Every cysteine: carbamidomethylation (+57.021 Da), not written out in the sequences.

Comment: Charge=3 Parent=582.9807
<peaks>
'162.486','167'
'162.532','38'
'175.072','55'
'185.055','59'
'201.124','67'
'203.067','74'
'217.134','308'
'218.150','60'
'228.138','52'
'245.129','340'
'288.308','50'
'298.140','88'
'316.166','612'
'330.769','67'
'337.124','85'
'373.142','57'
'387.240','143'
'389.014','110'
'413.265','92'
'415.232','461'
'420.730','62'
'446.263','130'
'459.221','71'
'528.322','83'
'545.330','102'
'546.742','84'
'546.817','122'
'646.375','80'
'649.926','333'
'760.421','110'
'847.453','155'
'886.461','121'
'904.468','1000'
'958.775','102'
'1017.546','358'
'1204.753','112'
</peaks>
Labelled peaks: 175.072 -> a2, 185.055 -> b2-H2O, 201.124 -> y2-NH3, 203.067 -> b2, 217.134 -> internal PF-CO, 218.150 -> y2, 245.129 -> internal PF, 298.140 -> b3-H2O, 316.166 -> internal PFA, 415.232 -> internal PFAV, 446.263 -> y4, 528.322 -> internal PFAVI, 545.330 -> y5, 646.375 -> y6, 760.421 -> y7, 847.453 -> y8, 886.461 -> y9-H2O, 904.468 -> y9
Suggested sequence: DSIPFAVIGSNTVVEAK (near certain, 99%)
Formula: C78H127N19O26
Monoisotopic mass: 1745.9200 Da
Explained intensity: 65%
Source protein: Septin-5 (LOC113058250, A0A6P6LB69)
Position in protein: 383-399
Observed mass: 1745.920 Da
Residues whose order the peaks leave open: D1-S2, I3-I8, V14-E15, A16-K17

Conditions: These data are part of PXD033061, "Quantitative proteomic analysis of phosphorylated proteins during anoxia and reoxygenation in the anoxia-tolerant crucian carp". The sample under study is from Carassius carassius. Sample conditions: material: brain; extract: phosphopeptides (TiO2 enrichment). Protein cleavage by trypsin. The spectra were recorded on Q Exactive.